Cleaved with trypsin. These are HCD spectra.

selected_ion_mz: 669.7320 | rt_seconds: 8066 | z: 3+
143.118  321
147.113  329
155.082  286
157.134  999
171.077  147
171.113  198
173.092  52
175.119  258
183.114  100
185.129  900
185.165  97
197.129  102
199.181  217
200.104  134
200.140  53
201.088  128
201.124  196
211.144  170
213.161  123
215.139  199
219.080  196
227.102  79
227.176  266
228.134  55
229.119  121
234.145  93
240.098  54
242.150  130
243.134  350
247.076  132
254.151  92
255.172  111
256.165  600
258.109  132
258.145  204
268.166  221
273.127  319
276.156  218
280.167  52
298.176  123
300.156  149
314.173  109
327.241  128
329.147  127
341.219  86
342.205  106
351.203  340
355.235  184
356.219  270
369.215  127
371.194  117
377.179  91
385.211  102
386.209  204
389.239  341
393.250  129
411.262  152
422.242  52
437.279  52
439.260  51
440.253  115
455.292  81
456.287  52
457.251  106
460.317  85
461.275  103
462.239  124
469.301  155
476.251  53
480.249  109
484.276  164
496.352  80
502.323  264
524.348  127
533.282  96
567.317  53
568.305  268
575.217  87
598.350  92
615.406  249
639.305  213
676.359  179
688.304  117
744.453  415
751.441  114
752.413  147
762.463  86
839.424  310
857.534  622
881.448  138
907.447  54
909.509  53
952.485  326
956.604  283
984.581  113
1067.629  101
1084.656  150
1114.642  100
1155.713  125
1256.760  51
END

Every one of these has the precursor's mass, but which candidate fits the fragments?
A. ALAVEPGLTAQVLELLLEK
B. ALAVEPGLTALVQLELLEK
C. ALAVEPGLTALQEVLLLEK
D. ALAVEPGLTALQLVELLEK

Result: A, ALAVEPGLTAQVLELLLEK.

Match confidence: 0.99
Assignments:
mz,ion
147.11,y1 +K
276.16,y2 +E
389.24,y3 +L
502.32,y4 +L
615.41,y5 +L
744.45,y6 +E
857.53,y7 +L
956.60,y8 +V
1084.66,y9 +Q
1155.71,y10 +A
1256.76,y11 +T
762.46,y14²⁺ +PGL
185.13,b2 +AL
256.17,b3 +A
355.24,b4 +V
484.28,b5 +E
751.44,b8 +PGL
258.15,y2-H2O
1067.63,y9-NH3
157.13,a2
327.24,a4
268.17,int(PGL)
300.16,int(AVE)
341.22,int(QVL)
342.21,int(VLE)
356.22,int(LEL)
369.22,int(PGLT)
440.25,int(PGLTA)
469.30,int(LELL)
568.31,int(PGLTAQ)